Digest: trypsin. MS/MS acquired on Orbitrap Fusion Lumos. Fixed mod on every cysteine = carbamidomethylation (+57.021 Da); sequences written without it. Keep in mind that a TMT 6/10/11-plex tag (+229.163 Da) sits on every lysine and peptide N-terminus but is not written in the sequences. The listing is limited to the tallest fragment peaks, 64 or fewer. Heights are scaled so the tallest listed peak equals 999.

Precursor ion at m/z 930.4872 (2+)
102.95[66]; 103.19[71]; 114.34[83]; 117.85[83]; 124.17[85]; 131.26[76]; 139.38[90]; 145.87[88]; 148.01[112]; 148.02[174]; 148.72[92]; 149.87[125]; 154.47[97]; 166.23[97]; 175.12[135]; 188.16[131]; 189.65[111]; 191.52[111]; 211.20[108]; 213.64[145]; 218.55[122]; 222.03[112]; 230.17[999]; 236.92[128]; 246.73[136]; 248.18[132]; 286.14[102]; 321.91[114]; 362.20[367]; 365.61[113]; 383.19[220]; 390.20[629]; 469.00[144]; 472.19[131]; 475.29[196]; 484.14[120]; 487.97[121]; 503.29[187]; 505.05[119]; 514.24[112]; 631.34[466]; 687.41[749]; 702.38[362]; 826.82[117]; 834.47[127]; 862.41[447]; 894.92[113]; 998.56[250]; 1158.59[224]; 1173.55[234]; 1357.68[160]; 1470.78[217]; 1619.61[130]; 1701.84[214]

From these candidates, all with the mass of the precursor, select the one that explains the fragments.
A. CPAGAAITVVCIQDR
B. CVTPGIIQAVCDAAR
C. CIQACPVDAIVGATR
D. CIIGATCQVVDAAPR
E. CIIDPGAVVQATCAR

C; CIQACPVDAIVGATR.

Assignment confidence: firm
Fragment ions: 175.12 = y1, 687.41 = y7, 998.56 = y10, 1158.59 = y11, 1470.78 = y14, 390.20 = b1, 503.29 = b2, 631.34 = b3, 702.38 = b4, 862.41 = b5, 1173.55 = b8, 1357.68 = b10, 362.20 = a1, 475.29 = a2, 383.19 = int PVDA, 472.19 = int CPVD, 230.17 = cleaved tag